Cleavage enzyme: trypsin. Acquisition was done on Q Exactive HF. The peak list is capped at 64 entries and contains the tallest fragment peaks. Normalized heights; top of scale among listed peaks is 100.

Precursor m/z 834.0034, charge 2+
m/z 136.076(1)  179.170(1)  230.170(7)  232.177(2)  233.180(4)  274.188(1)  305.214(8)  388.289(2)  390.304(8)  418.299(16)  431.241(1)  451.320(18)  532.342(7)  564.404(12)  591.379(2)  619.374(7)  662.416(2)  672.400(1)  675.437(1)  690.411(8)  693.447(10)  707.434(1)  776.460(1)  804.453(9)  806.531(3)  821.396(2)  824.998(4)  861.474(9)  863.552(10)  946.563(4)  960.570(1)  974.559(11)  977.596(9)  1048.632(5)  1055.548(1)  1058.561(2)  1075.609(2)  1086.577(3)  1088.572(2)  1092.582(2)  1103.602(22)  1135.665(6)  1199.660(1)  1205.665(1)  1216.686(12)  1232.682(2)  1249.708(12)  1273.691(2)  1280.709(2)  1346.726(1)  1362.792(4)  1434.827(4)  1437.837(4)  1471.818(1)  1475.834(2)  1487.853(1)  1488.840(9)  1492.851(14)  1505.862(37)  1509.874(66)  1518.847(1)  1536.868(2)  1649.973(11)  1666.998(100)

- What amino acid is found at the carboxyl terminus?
  Lysine, symbol K.

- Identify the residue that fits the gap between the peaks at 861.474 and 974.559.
  The residue matching the gap of 113.085 is leucine or isoleucine (L/I), residue mass 113.084.

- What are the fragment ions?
  y1 +K[+304.2071] = 451.320, y2 +I = 564.404, y3 +E = 693.447, y4 +L = 806.531, y5 +G = 863.552, y6 +N = 977.596, y7 +A = 1048.632, y8 +S = 1135.665, y9 +N = 1249.708, b1 +[+304.2071]-I = 418.299, b2 +N = 532.342, b3 +S = 619.374, b4 +A = 690.411, b5 +N = 804.453, b6 +G = 861.474, b7 +L = 974.559, b8 +E = 1103.602, b9 +I = 1216.686, y3-H2O = 675.437, y6-NH3 = 960.570, y9-NH3 = 1232.682, b4-H2O = 672.400, b8-NH3 = 1086.577, b9-NH3 = 1199.660, a1 = 390.304, a3 = 591.379, a4 = 662.416, a5 = 776.460, a7 = 946.563, a8 = 1075.609, p-H2O++ = 824.998, p = 1666.998, cleaved tag = 305.214

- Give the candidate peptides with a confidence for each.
    [+304.2071]-INSANGLEIK[+304.2071]	0.99

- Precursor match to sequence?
  The mass error is +0.7 ppm, as the calculated m/z is 834.0028.